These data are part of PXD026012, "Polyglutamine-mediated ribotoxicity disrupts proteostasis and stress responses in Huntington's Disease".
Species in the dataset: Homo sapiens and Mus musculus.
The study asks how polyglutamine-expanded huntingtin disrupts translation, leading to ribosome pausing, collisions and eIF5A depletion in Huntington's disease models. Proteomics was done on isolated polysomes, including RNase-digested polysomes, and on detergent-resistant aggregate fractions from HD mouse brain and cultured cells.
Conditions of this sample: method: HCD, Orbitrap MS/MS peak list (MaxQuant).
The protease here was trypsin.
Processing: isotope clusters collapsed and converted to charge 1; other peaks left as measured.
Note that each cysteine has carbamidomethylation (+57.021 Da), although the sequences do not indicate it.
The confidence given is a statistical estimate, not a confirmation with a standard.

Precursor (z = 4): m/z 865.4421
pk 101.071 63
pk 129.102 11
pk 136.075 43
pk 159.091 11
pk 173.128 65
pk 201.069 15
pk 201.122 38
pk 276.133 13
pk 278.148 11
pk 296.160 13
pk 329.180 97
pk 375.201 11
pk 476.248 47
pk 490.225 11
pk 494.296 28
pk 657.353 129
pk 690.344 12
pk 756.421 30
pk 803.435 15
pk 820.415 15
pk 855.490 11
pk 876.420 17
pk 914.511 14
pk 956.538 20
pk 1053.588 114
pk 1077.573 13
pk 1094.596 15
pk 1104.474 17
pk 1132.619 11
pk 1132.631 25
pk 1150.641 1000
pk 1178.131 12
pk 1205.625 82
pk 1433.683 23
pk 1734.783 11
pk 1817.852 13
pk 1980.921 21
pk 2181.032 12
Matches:
#1 SIQFVDWCPTGFK[+68.0262]VGINYQPPTVVPGGDLAK (0.25)
Observed mass: 3457.739 Da
Peaks accounted for: 101.071 (immonium Q), 129.102 (y1-H2O), 136.075 (immonium Y), 159.091 (immonium W), 173.128 (a2), 201.122 (b2), 276.133 (internal QF), 278.148 (internal PPT-H2O), 296.160 (internal PPT), 329.180 (b3), 375.201 (internal QFV), 476.248 (b4), 490.225 (internal QFVD), 494.296 (internal PPTVV), 657.353 (y7), 690.344 (b6), 756.421 (y8), 855.490 (y9), 876.420 (b7), 956.538 (y10), 1053.588 (y11), 1132.631 (y12-H2O), 1150.641 (y12), 2181.032 (b18)